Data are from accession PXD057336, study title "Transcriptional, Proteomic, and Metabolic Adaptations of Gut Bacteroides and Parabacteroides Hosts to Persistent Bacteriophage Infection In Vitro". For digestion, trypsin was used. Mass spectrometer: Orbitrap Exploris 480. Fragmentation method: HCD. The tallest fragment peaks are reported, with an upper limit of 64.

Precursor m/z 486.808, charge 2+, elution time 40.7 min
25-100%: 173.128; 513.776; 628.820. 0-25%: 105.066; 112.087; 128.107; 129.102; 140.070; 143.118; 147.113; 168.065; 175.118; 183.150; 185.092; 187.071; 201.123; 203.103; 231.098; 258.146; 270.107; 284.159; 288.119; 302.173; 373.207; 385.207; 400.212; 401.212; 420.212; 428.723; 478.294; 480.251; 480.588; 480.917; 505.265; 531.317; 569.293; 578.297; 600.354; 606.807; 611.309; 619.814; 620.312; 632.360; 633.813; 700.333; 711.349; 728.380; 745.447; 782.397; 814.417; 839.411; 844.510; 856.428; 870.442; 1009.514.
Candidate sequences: {"KVLTAALEK": "85%"}
Elemental formula: C44H81N11O13 | Cleavages seen: 5 of 8 | Observed mass: 971.601 Da | Order taken from the database: A5-E8
Marked peaks: [(147.113, "y1"), (531.317, "y5"), (632.360, "y6"), (745.447, "y7"), (844.510, "y8"), (129.102, "y1-H2O"), (258.146, "y2-H2O"), (478.294, "precursor-NH3++")]